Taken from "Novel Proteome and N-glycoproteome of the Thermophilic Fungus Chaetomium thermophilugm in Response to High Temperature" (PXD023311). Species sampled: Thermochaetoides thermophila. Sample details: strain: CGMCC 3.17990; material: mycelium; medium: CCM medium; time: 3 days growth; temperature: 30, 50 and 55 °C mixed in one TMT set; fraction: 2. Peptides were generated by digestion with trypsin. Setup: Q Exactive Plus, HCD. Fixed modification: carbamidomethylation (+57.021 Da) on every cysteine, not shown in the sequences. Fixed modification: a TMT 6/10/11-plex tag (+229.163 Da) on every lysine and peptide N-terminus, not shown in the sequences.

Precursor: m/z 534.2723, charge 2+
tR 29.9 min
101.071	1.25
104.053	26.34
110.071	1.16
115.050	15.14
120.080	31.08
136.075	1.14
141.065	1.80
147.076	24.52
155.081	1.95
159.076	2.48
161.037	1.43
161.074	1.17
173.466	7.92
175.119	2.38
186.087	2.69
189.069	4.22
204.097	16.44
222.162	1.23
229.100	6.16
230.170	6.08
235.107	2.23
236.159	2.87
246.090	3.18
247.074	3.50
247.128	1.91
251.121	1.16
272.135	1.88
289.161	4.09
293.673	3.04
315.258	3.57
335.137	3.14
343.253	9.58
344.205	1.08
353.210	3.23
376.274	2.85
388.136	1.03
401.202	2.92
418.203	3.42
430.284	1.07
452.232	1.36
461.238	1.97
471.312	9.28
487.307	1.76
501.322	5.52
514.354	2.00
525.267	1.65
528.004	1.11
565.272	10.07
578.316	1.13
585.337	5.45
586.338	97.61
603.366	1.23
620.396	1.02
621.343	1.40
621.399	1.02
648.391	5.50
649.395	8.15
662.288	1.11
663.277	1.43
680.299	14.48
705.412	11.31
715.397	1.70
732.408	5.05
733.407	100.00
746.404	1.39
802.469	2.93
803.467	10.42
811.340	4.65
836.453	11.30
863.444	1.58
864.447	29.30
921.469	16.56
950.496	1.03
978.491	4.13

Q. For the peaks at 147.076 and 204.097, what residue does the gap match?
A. A difference of 57.021 is observed; it matches glycine (G), residue mass 57.021.

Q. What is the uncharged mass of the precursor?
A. Taking the proton mass 1.00728 off the m/z and then multiplying by 2 gives 1066.530 Da.

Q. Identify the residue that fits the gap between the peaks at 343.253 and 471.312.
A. Gap 128.059: glutamine (Q), residue mass 128.059.

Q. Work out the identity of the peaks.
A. 147.076 [y2 +GA], 204.097 [y3 +G], 335.137 [y4 +M], 343.253 [b1 +I], 471.312 [b2 +Q], 586.338 [b3 +D], 733.407 [b4 +F], 864.447 [b5 +M], 921.469 [b6 +G], 978.491 [b7 +G], 186.087 [y3-H2O], 715.397 [b4-H2O], 315.258 [a1], 705.412 [a4], 836.453 [a5], 950.496 [a7], 525.267 [parent-H2O^2+], 115.050 [internal-GG], 161.074 [internal-MG-CO], 189.069 [internal-MG], 246.090 [internal-MGG], 101.071 [immonium Q], 104.053 [immonium M], 120.080 [immonium F], 230.170 [tag ion]

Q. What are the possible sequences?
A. IQDFMGGA
P(correct): 0.99
Other possibilities: n/a